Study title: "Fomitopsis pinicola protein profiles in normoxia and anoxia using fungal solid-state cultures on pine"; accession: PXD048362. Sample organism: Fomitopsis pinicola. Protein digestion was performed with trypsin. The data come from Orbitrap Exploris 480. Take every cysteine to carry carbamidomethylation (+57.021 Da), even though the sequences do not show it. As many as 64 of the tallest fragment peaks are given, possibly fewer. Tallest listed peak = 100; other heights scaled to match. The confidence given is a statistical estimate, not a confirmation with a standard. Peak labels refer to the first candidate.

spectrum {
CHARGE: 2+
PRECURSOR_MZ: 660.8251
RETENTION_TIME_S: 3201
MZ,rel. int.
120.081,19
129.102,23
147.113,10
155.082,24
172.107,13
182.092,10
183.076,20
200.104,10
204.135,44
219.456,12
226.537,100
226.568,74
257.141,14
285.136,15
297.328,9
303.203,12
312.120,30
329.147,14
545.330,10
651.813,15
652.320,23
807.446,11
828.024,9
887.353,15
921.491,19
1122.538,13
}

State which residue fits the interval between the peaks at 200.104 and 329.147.
The peaks are 129.043 apart, matching glutamate (E) with residue mass 129.043.

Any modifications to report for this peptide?
The answer is no.

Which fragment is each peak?
147.113 y1; 204.135 y2; 303.203 y3; 545.330 y5; 200.104 b2; 329.147 b3; 129.102 y1-18; 182.092 b2-18; 183.076 b2-17; 312.120 b3-17; 887.353 b8-18; 172.107 a2; 652.320 precursor-17^2+; 120.081 immonium F

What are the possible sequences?
QAEANFDELVGK, very high

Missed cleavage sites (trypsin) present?
There are none.